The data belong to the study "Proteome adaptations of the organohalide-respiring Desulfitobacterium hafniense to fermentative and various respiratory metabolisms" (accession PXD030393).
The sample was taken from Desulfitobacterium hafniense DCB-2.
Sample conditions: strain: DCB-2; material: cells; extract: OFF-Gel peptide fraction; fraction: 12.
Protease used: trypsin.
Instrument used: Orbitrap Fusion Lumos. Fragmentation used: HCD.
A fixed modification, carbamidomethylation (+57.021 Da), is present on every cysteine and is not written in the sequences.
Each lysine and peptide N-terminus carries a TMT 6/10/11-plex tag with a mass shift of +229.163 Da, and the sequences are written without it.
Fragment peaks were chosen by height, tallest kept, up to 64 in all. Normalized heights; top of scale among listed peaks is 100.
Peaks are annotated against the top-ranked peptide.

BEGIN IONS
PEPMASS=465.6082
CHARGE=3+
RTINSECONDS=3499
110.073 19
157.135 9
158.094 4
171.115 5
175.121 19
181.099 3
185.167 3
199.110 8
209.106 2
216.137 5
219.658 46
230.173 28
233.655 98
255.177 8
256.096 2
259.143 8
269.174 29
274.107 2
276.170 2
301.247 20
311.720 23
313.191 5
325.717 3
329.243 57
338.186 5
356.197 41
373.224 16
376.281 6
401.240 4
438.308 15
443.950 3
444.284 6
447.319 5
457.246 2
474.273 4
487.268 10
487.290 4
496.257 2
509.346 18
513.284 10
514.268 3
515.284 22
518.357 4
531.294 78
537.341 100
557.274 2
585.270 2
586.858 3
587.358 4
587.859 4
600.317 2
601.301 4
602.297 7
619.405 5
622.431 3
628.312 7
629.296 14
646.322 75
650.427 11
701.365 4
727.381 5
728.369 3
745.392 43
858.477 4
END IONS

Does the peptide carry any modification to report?
Yes, the following: deamidation on N6.

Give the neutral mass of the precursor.
Result 1393.803 Da; calc: (m/z − 1.00728) × 3.

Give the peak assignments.
175.121 (y(1) +R), 276.170 (y(2) +T), 373.224 (y(3) +P), 474.273 (y(4) +T), 531.294 (y(5) +G), 646.322 (y(6) +N[Deamidated]), 745.392 (y(7) +V), 858.477 (y(8) +I), 329.243 (b(1) +V), 233.655 (b(2)++ +H), 537.341 (b(3) +A), 269.174 (b(3)++), 650.427 (b(4) +I), 325.717 (b(4)++), 158.094 (y(1)-NH3), 259.143 (y(2)-NH3), 356.197 (y(3)-NH3), 457.246 (y(4)-NH3), 513.284 (y(5)-H2O), 514.268 (y(5)-NH3), 628.312 (y(6)-H2O), 629.296 (y(6)-NH3), 727.381 (y(7)-H2O), 728.369 (y(7)-NH3), 301.247 (a(1)), 438.308 (a(2)), 509.346 (a(3)), 622.431 (a(4)), 171.115 (internal TP-CO), 181.099 (internal TP-H2O), 199.110 (internal TP), 209.106 (internal HA), 256.096 (internal N[Deamidated]GT-H2O), 274.107 (internal N[Deamidated]GT), 110.073 (Imm-H), 230.173 (whole tag)

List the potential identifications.
1) VHAIVN[Deamidated]GTPTR (confidence 0.99)